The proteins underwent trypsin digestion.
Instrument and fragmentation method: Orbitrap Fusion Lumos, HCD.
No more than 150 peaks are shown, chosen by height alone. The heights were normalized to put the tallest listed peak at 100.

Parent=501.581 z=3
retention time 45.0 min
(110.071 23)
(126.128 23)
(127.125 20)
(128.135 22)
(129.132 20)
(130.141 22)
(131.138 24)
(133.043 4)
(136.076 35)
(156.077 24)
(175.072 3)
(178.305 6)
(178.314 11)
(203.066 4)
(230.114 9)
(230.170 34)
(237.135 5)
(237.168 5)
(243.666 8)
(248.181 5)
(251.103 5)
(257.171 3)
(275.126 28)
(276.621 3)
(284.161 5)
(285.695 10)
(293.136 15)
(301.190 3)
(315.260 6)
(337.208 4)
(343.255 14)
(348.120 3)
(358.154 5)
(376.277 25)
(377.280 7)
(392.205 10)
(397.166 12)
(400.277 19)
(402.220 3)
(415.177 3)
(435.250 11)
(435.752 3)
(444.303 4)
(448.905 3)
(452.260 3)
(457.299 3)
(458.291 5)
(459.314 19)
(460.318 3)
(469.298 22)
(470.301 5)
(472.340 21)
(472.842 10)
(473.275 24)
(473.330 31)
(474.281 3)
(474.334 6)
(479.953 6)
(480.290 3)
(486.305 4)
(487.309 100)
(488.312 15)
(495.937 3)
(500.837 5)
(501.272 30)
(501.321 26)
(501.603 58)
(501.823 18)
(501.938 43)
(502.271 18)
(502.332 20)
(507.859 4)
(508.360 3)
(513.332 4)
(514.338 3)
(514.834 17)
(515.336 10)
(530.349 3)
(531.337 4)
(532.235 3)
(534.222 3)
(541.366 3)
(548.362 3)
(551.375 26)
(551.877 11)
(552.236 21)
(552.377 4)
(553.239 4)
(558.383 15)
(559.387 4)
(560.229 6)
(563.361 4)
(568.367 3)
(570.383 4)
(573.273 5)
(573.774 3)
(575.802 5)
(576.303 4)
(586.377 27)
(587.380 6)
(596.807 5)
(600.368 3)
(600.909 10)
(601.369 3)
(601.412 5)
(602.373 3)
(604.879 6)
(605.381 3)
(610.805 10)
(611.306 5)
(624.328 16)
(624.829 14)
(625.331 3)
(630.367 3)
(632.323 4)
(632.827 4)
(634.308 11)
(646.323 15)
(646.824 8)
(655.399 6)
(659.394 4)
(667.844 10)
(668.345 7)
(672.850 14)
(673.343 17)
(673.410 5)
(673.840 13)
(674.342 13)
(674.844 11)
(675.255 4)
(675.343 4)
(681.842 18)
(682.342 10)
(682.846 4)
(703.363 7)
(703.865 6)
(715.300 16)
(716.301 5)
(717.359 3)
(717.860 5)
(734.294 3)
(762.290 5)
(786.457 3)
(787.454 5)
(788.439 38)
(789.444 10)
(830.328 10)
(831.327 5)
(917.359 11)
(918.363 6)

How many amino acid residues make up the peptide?
The peptide is 11 residues long.

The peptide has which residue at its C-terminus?
It is histidine (H).

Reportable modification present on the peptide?
Yes, this peptide has a TMT 6/10/11-plex tag on the N-terminus and carbamidomethylation on C8.

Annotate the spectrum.
156.077 -> y1, 293.136 -> y2, 392.205 -> y3, 552.236 -> y4, 276.621 -> y4^2, 715.300 -> y5, 358.154 -> y5^2, 830.328 -> y6, 917.359 -> y7, 343.255 -> b1, 400.277 -> b2, 487.309 -> b3, 586.377 -> b4, 673.410 -> b5, 788.439 -> b6, 275.126 -> y2-18, 534.222 -> y4-18, 469.298 -> b3-18, 568.367 -> b4-18, 655.399 -> b5-18, 315.260 -> a1, 459.314 -> a3, 558.383 -> a4, 175.072 -> int. SD-28, 203.066 -> int. SD, 237.135 -> int. VH, 397.166 -> int. C(cam)VH, 560.229 -> int. YC(cam)VH, 110.071 -> imm(H), 133.043 -> imm(C(cam)), 136.076 -> imm(Y), 230.170 -> whole tag, 126.128 -> tag reporter, 127.125 -> tag reporter, 128.135 -> tag reporter, 129.132 -> tag reporter, 130.141 -> tag reporter, 131.138 -> tag reporter, 460.318 -> a3 13C, 470.301 -> b3-18 13C, 488.312 -> b3 13C, 553.239 -> y4 13C, 559.387 -> a4 13C, 587.380 -> b4 13C, 716.301 -> y5 13C, 789.444 -> b6 13C, 831.327 -> y6 13C, 918.363 -> y7 13C

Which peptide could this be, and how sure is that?
1. (tmt)-LGSVSDYC(cam)VHH: very strong, 99%

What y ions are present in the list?
y1, y2, y3, y4, y5, y6 and y7.

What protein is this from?
Universal stress protein PHOS32 (PHOS32, Q8VYN9), residues 184 to 194 (shared; other genes: 3).